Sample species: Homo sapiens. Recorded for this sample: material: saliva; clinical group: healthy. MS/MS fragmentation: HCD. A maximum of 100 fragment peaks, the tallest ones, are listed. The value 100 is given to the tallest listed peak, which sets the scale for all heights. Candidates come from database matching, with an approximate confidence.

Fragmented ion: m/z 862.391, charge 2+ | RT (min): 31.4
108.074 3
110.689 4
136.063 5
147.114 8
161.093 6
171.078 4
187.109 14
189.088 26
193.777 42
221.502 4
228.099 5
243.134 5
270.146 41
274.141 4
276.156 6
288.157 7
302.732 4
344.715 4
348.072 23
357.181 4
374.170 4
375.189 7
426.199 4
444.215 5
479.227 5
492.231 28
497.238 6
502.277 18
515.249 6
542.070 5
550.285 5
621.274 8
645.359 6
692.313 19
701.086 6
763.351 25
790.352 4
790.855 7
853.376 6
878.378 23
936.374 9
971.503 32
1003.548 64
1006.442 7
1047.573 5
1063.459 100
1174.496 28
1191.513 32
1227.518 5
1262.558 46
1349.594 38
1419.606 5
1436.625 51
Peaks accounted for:
ion	m/z
y1	147.11
y2	276.16
y4	492.23
y5	621.27
y6	692.31
y7	763.35
y8	878.38
y9	1006.44
y10	1063.46
y11	1191.51
y12	1262.56
y13	1349.59
y14	1436.63
b2	189.09
b3	288.16
b4	375.19
y11-NH3	1174.50
y14-NH3	1419.61
b2-H2O	171.08
b3-H2O	270.15
b4-H2O	357.18
b5-H2O	444.22
b6-H2O	515.25
a2	161.09
precursor-H2O++	853.38
int SV	187.11
int SVS	274.14
int SSAQ	374.17
Top hit: TSVSSAQGQDAAQ(deam)SEEK
How sure: very high
Modifications: deamidation on Q13
Formula: C67H110N20O33
Intensity explained: 67%
Protein: Cornulin (CRNN, Q9UBG3)
Residues: 462-478
Protein's organism: Homo sapiens
Measured neutral mass: 1722.767 Da